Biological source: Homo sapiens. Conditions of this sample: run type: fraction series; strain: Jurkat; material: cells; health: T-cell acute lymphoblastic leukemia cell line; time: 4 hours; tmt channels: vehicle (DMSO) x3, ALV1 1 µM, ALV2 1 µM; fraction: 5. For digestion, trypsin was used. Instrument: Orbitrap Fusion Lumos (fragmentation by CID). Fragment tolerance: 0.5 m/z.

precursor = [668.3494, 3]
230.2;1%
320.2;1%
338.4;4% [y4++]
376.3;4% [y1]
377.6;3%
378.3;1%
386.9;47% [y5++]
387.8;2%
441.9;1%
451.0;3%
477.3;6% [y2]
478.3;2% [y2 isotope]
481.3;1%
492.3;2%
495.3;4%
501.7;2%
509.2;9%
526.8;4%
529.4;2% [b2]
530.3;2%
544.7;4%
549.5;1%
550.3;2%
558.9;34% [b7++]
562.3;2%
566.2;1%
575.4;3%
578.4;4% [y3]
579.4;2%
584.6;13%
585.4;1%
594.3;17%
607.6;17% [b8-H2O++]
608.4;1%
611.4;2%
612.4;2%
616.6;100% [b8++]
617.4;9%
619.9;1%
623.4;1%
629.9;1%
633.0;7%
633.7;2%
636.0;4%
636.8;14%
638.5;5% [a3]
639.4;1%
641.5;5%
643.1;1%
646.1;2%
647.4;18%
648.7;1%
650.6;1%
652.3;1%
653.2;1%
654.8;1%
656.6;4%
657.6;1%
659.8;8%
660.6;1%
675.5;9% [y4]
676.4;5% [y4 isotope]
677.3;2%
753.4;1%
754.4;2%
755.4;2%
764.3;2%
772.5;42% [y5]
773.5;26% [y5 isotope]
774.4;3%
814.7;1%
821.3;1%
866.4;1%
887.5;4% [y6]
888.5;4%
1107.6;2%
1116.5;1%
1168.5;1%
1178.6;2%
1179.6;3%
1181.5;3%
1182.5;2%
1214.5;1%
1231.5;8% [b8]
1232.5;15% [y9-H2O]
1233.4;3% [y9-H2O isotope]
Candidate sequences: {"[TMT6plex]-WLHSM[Oxidation]TDDPPTTK[TMT6plex]": 0.99}
Error: +1.4 ppm; Explained intensity: 61%; Bond coverage: 7 of 12; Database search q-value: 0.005; Source protein: NADH dehydrogenase [ubiquinone] 1 alpha subcomplex subunit 12 (NDUFA12, Q9UI09); Position in protein: 89-101; Species: Homo sapiens; Stretches of unproven order: W1-L2, H3-D7